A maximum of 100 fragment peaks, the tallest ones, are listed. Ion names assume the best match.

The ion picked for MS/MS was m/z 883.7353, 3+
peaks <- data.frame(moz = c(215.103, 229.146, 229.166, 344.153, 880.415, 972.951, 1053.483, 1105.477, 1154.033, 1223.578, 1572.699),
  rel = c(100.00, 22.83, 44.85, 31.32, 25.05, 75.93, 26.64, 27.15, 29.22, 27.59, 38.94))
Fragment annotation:
- 1053.483: y8
- 1223.578: y10 +GL
- 1572.699: y13 +SDF
- 972.951: y17(2+)
- 215.103: b2 +VD
Match: VDEPTYADSVSDFGLDFETEREK
Est. probability: 60%
Precursor neutral mass: 2648.184 Da

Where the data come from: The specimen is from Caenorhabditis elegans. The study asks how C. elegans encodes a learned salt concentration, and seeks neuronal targets of the kinase PKC-1. Neuron-specific proteins were biotinylated by pan-neuronal TurboID and enriched with streptavidin. Total and phosphopeptide profiles were then compared between pkc-1 loss-of-function mutants and worms expressing gain-of-function pkc-1 pan-neuronally, in triplicate. Sample conditions: material: whole animals, neuronal proteins labelled by TurboID; genotype: pkc-1(nj3) loss of function; pan-neuronal TurboID; time: young adult; extract: streptavidin-enriched proteins, total peptides. Digested with trypsin. MS2 spectra: HCD, acquired on Q Exactive HF.